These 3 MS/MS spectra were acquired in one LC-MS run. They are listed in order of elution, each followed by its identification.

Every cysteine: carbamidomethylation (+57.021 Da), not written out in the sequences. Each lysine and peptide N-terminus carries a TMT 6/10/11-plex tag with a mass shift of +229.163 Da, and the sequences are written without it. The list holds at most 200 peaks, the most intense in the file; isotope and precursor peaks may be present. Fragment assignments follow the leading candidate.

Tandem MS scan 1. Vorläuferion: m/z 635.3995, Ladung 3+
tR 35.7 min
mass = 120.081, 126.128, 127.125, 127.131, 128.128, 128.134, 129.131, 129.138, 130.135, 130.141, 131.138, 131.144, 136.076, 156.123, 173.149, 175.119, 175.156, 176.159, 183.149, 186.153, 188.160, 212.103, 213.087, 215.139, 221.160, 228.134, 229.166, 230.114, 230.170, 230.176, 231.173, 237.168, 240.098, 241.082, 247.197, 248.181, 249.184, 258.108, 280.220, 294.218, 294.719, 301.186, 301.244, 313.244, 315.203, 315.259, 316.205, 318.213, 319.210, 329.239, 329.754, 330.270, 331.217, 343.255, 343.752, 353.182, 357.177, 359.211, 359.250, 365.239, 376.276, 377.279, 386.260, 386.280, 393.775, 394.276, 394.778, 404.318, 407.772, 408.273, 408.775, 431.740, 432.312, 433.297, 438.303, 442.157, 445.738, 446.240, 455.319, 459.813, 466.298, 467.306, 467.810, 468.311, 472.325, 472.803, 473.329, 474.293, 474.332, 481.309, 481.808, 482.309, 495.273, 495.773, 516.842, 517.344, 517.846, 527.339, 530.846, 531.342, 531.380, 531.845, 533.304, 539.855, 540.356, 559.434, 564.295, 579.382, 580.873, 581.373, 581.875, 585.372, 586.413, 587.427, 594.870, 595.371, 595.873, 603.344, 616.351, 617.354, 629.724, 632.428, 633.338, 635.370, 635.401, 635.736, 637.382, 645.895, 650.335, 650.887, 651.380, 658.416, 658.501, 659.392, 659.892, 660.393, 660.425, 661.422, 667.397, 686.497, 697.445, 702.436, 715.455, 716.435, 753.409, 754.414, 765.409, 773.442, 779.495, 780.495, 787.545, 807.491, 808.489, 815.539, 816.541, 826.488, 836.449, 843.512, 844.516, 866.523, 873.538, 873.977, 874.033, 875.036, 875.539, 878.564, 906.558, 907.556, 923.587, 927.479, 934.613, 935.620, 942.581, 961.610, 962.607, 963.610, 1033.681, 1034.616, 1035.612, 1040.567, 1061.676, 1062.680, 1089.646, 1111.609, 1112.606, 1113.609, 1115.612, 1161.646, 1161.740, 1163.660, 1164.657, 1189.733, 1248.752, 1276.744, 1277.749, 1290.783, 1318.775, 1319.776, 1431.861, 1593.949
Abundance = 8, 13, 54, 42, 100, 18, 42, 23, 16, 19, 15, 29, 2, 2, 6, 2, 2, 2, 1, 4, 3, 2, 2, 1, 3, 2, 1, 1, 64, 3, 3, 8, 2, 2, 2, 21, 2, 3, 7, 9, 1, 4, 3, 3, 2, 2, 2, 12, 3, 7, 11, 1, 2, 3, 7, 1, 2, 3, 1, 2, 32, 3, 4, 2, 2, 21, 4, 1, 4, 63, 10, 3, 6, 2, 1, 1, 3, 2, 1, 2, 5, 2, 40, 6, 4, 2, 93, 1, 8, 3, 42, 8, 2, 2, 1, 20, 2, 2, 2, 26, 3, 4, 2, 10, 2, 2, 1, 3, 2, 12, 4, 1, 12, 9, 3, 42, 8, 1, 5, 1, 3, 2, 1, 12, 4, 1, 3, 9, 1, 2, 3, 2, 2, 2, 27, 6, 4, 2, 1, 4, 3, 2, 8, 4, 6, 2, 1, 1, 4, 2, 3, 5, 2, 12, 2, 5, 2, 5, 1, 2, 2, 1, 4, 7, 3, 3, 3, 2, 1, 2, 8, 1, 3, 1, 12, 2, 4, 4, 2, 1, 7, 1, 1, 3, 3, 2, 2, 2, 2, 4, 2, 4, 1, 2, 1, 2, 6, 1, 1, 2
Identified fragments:
| m/z | ion |
|---|---|
| 376.276 | y1 |
| 473.329 | y2 |
| 237.168 | y2++ |
| 586.413 | y3 |
| 715.455 | y4 |
| 843.512 | y5 |
| 942.581 | y6 |
| 1089.646 | y7 |
| 587.427 | b1 |
| 294.218 | b1++ |
| 686.497 | b2 |
| 343.752 | b2++ |
| 815.539 | b3 |
| 408.273 | b3++ |
| 962.607 | b4 |
| 481.808 | b4++ |
| 1061.676 | b5 |
| 531.342 | b5++ |
| 1189.733 | b6 |
| 595.371 | b6++ |
| 1318.775 | b7 |
| 659.892 | b7++ |
| 1431.861 | b8 |
| 716.435 | b8++ |
| 359.250 | y1-NH3 |
| 455.319 | y2-H2O |
| 697.445 | y4-H2O |
| 826.488 | y5-NH3 |
| 472.803 | b4-H2O++ |
| 650.887 | b7-H2O++ |
| 651.380 | b7-NH3++ |
| 559.434 | a1 |
| 658.501 | a2 |
| 787.545 | a3 |
| 934.613 | a4 |
| 1033.681 | a5 |
| 1161.740 | a6 |
| 1290.783 | a7 |
| 629.724 | precursor-NH3+++ |
| 635.401 | precursor+++ |
| 228.134 | internal-VQ |
| 230.114 | internal-QE-CO |
| 240.098 | internal-QE-H2O |
| 258.108 | internal-QE |
| 357.177 | internal-VQE |
| 120.081 | imm F |
| 230.170 | cleaved tag |
| 126.128 | tag reporter |
| 127.125 | tag reporter |
| 127.131 | tag reporter |
| 128.128 | tag reporter |
| 128.134 | tag reporter |
| 129.131 | tag reporter |
| 129.138 | tag reporter |
| 130.135 | tag reporter |
| 130.141 | tag reporter |
| 131.138 | tag reporter |
| 131.144 | tag reporter |
| 231.173 | cleaved tag isotope |
| 294.719 | b1++ isotope |
| 377.279 | y1 isotope |
| 408.775 | b3++ isotope |
| 474.332 | y2 isotope |
| 482.309 | b4++ isotope |
| 531.845 | b5++ isotope |
| 595.873 | b6++ isotope |
| 635.736 | precursor+++ isotope |
| 660.393 | b7++ isotope |
| 816.541 | b3 isotope |
| 844.516 | y5 isotope |
| 935.620 | a4 isotope |
| 963.610 | b4 isotope |
| 1062.680 | b5 isotope |
| 1319.776 | b7 isotope |
Proposed peptide: KVEFVQELPK - 0.99
Cleavages seen: 9 of 9
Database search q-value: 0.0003
Protein's organism: Rattus norvegicus
Neutral mass: 1903.177 Da

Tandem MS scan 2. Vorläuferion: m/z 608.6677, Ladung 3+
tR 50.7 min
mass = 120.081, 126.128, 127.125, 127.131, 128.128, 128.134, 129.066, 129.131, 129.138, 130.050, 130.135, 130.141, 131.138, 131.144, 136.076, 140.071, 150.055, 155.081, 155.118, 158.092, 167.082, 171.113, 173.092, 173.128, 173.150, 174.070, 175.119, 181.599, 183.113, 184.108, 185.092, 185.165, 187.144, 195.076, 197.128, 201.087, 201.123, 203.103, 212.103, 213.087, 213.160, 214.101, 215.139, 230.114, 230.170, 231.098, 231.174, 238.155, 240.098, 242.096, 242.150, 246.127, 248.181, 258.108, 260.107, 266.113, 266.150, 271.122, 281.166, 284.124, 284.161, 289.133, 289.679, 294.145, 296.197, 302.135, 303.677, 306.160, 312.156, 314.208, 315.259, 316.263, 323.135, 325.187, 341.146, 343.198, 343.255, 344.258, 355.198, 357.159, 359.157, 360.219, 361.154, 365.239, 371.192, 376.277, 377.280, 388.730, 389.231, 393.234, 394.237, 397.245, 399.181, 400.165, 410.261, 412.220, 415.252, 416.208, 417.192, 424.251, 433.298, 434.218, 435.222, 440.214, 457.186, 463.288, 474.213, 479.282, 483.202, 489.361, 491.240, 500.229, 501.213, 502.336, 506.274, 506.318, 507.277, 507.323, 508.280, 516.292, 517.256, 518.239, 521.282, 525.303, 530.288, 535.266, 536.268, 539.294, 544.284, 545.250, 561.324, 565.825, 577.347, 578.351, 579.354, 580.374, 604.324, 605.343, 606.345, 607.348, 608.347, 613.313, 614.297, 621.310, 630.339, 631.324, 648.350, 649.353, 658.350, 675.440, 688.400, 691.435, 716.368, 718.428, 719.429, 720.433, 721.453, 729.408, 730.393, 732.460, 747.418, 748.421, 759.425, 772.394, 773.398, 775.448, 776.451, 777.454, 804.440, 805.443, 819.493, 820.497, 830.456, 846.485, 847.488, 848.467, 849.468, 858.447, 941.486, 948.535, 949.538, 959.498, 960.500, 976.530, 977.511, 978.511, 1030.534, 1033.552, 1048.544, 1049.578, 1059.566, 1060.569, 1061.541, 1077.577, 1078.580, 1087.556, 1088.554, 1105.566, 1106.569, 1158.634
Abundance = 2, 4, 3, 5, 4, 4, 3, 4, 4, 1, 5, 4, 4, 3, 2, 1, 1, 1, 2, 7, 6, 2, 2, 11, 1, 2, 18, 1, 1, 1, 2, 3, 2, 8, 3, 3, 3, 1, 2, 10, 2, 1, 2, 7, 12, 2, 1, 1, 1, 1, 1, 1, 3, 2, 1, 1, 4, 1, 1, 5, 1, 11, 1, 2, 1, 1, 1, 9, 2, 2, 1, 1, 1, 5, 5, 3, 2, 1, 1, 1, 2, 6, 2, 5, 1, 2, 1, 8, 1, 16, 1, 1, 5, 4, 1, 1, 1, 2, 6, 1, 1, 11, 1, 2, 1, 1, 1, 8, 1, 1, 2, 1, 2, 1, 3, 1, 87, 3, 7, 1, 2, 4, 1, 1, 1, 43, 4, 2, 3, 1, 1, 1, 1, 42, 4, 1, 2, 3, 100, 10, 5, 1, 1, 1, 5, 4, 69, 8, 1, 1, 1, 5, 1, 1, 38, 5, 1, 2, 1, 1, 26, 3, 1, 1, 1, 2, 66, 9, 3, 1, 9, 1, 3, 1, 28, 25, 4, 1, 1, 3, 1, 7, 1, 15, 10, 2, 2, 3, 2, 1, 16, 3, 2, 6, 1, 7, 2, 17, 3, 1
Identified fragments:
| m/z | ion |
|---|---|
| 175.119 | y1 |
| 306.160 | y2 |
| 434.218 | y3 |
| 535.266 | y4 |
| 648.350 | y5 |
| 747.418 | y6 |
| 848.467 | y7 |
| 977.511 | y8 |
| 1048.544 | y9 |
| 1105.566 | y10 |
| 393.234 | b1 |
| 507.277 | b2 |
| 606.345 | b3 |
| 719.429 | b4 |
| 776.451 | b5 |
| 847.488 | b6 |
| 976.530 | b7 |
| 1077.577 | b8 |
| 158.092 | y1-NH3 |
| 289.133 | y2-NH3 |
| 416.208 | y3-H2O |
| 417.192 | y3-NH3 |
| 517.256 | y4-H2O |
| 518.239 | y4-NH3 |
| 630.339 | y5-H2O |
| 631.324 | y5-NH3 |
| 729.408 | y6-H2O |
| 730.393 | y6-NH3 |
| 1030.534 | y9-H2O |
| 1087.556 | y10-H2O |
| 544.284 | y10-H2O++ |
| 759.425 | b5-NH3 |
| 830.456 | b6-NH3 |
| 959.498 | b7-NH3 |
| 1059.566 | b8-H2O |
| 1158.634 | b9-H2O |
| 365.239 | a1 |
| 479.282 | a2 |
| 578.351 | a3 |
| 691.435 | a4 |
| 819.493 | a6 |
| 948.535 | a7 |
| 1049.578 | a8 |
| 129.066 | internal-GA |
| 171.113 | internal-LG |
| 173.092 | internal-AE-CO |
| 173.128 | internal-TV-CO |
| 183.113 | internal-TV-H2O |
| 185.165 | internal-VL-CO |
| 187.144 | internal-LT-CO |
| 197.128 | internal-LT-H2O |
| 201.087 | internal-AE |
| 201.123 | internal-TV |
| 203.103 | internal-ET-CO |
| 212.103 | internal-TQ-H2O |
| 213.087 | internal-ET-H2O |
| 213.160 | internal-VL |
| 215.139 | internal-LT |
| 230.114 | internal-TQ |
| 231.098 | internal-ET |
| 240.098 | internal-GAE-H2O |
| 242.150 | internal-LGA |
| 258.108 | internal-GAE |
| 260.107 | internal-QM |
| 284.124 | internal-AET-H2O |
| 296.197 | internal-TVL-H2O |
| 302.135 | internal-AET |
| 314.208 | internal-TVL |
| 325.187 | internal-LTQ-H2O |
| 343.198 | internal-LTQ |
| 359.157 | internal-GAET |
| 361.154 | internal-TQM |
| 371.192 | internal-LGAE |
| 415.252 | internal-TVLT |
| 136.076 | imm Y |
| 230.170 | cleaved tag |
| 126.128 | tag reporter |
| 127.125 | tag reporter |
| 127.131 | tag reporter |
| 128.128 | tag reporter |
| 128.134 | tag reporter |
| 129.131 | tag reporter |
| 129.138 | tag reporter |
| 130.135 | tag reporter |
| 130.141 | tag reporter |
| 131.138 | tag reporter |
| 131.144 | tag reporter |
| 231.174 | cleaved tag isotope |
| 394.237 | b1 isotope |
| 435.222 | y3 isotope |
| 508.280 | b2 isotope |
| 536.268 | y4 isotope |
| 579.354 | a3 isotope |
| 607.348 | b3 isotope |
| 608.347 | b3 2nd isotope |
| 649.353 | y5 isotope |
| 720.433 | b4 isotope |
| 748.421 | y6 isotope |
| 777.454 | b5 isotope |
| 820.497 | a6 isotope |
| 849.468 | y7 isotope |
| 949.538 | a7 isotope |
| 960.500 | b7-NH3 isotope |
| 978.511 | y8 isotope |
| 1060.569 | b8-H2O isotope |
| 1078.580 | b8 isotope |
| 1088.554 | y10-H2O isotope |
| 1106.569 | y10 isotope |
Proposed peptide: YNVLGAETVLTQMR - 0.99
Cleavages seen: 13 of 13
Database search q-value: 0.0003
Protein's organism: Rattus norvegicus
Neutral mass: 1822.981 Da

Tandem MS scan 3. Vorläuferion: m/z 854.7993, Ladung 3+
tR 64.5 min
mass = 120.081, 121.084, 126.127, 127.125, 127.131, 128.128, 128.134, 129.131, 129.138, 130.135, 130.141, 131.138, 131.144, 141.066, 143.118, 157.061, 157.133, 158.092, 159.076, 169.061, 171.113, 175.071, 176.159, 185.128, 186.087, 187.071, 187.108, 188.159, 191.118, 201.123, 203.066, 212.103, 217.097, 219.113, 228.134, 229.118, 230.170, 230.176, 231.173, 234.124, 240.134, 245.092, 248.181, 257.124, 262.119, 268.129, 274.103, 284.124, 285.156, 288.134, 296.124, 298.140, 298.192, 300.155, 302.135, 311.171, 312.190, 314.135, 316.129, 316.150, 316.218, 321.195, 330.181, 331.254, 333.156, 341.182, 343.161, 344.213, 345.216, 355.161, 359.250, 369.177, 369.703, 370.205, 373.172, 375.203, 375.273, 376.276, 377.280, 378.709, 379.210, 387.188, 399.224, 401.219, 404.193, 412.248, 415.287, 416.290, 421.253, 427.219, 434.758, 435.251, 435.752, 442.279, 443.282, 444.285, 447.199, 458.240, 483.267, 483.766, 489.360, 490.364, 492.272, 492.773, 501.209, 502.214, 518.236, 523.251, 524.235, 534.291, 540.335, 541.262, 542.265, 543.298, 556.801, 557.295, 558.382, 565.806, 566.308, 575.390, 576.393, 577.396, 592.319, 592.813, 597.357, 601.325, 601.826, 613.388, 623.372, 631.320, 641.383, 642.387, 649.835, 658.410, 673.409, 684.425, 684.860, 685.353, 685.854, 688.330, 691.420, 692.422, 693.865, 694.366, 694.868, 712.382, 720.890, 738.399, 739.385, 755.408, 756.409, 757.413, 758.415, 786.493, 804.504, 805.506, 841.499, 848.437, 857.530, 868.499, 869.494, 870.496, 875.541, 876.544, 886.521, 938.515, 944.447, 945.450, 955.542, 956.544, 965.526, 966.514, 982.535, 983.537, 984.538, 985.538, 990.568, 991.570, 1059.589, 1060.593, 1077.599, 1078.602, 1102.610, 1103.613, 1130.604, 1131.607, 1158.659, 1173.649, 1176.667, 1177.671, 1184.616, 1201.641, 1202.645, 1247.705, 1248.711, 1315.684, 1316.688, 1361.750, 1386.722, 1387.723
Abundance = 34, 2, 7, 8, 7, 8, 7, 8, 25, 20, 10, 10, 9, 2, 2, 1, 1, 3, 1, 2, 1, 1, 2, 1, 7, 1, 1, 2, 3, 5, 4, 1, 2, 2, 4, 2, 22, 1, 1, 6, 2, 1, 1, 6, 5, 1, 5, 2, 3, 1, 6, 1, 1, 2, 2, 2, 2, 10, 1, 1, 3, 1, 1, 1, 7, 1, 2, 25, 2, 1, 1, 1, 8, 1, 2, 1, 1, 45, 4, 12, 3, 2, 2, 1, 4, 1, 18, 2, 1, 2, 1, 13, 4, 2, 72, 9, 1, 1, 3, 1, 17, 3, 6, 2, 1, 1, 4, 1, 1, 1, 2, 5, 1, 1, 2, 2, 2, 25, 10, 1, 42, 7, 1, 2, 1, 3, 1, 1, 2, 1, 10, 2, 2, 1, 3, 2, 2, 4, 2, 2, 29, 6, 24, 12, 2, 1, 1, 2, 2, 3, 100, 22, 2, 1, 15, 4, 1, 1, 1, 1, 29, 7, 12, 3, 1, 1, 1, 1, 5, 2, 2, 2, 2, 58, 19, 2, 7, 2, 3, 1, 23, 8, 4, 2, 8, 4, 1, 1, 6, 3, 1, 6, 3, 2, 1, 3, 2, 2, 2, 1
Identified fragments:
| m/z | ion |
|---|---|
| 376.276 | y1 |
| 489.360 | y2 |
| 576.393 | y3 |
| 691.420 | y4 |
| 804.504 | y5 |
| 875.541 | y6 |
| 990.568 | y7 |
| 1077.599 | y8 |
| 1176.667 | y9 |
| 1247.705 | y10 |
| 1361.750 | y11 |
| 344.213 | b1 |
| 443.282 | b2 |
| 540.335 | b3 |
| 641.383 | b4 |
| 756.409 | b5 |
| 869.494 | b6 |
| 983.537 | b7 |
| 1130.604 | b8 |
| 1201.641 | b9 |
| 1315.684 | b10 |
| 1386.722 | b11 |
| 359.250 | y1-NH3 |
| 558.382 | y3-H2O |
| 673.409 | y4-H2O |
| 786.493 | y5-H2O |
| 857.530 | y6-H2O |
| 1059.589 | y8-H2O |
| 1158.659 | y9-H2O |
| 623.372 | b4-H2O |
| 738.399 | b5-H2O |
| 739.385 | b5-NH3 |
| 965.526 | b7-H2O |
| 966.514 | b7-NH3 |
| 1184.616 | b9-NH3 |
| 316.218 | a1 |
| 415.287 | a2 |
| 613.388 | a4 |
| 841.499 | a6 |
| 955.542 | a7 |
| 1102.610 | a8 |
| 1173.649 | a9 |
| 143.118 | internal-AV-CO |
| 157.133 | internal-AL-CO |
| 158.092 | internal-AN-CO |
| 159.076 | internal-DA-CO |
| 171.113 | internal-AV |
| 175.071 | internal-SD-CO |
| 185.128 | internal-AL |
| 186.087 | internal-AN |
| 187.071 | internal-DA |
| 187.108 | internal-VS |
| 191.118 | internal-FA-CO |
| 201.123 | internal-SL |
| 203.066 | internal-SD |
| 219.113 | internal-FA |
| 228.134 | internal-IN |
| 229.118 | internal-DI |
| 234.124 | internal-NF-CO |
| 257.124 | internal-ANA |
| 262.119 | internal-NF |
| 274.103 | internal-SDA |
| 284.124 | internal-VSD-H2O |
| 285.156 | internal-NAV |
| 296.124 | internal-PTD-H2O |
| 298.140 | internal-LDS-H2O |
| 300.155 | internal-DAL |
| 302.135 | internal-VSD |
| 314.135 | internal-PTD |
| 316.150 | internal-LDS |
| 333.156 | internal-NFA |
| 343.161 | internal-DIN |
| 373.172 | internal-AVSD |
| 375.203 | internal-INF |
| 387.188 | internal-SDAL |
| 404.193 | internal-FANA |
| 427.219 | internal-PTDI |
| 447.199 | internal-NFAN |
| 541.262 | internal-PTDIN |
| 688.330 | internal-PTDINF |
| 120.081 | imm F |
| 230.170 | cleaved tag |
| 126.127 | tag reporter |
| 127.125 | tag reporter |
| 127.131 | tag reporter |
| 128.128 | tag reporter |
| 128.134 | tag reporter |
| 129.131 | tag reporter |
| 129.138 | tag reporter |
| 130.135 | tag reporter |
| 130.141 | tag reporter |
| 131.138 | tag reporter |
| 131.144 | tag reporter |
| 121.084 | imm F isotope |
| 231.173 | cleaved tag isotope |
| 345.216 | b1 isotope |
| 377.280 | y1 isotope |
| 416.290 | a2 isotope |
| 444.285 | b2 isotope |
| 490.364 | y2 isotope |
| 542.265 | internal-PTDIN isotope |
| 577.396 | y3 isotope |
| 642.387 | b4 isotope |
| 692.422 | y4 isotope |
| 757.413 | b5 isotope |
| 758.415 | b5 2nd isotope |
| 805.506 | y5 isotope |
| 870.496 | b6 isotope |
| 876.544 | y6 isotope |
| 956.544 | a7 isotope |
| 984.538 | b7 isotope |
| 985.538 | b7 2nd isotope |
| 991.570 | y7 isotope |
| 1060.593 | y8-H2O isotope |
| 1078.602 | y8 isotope |
| 1103.613 | a8 isotope |
| 1131.607 | b8 isotope |
| 1177.671 | y9 isotope |
| 1202.645 | b9 isotope |
| 1248.711 | y10 isotope |
| 1316.688 | b10 isotope |
| 1387.723 | b11 isotope |
Proposed peptide: NVPTDINFANAVSDALDSLK - 0.99
Cleavages seen: 19 of 19
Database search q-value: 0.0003
Protein's organism: Rattus norvegicus
Neutral mass: 2561.376 Da

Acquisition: Biological source: Rattus norvegicus. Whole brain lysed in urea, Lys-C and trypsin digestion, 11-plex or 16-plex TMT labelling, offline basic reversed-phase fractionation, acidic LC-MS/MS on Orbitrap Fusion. Conditions of this sample: material: whole brain. The digesting enzyme was trypsin. The measurements used Orbitrap Fusion as the mass spectrometer and HCD for fragmentation.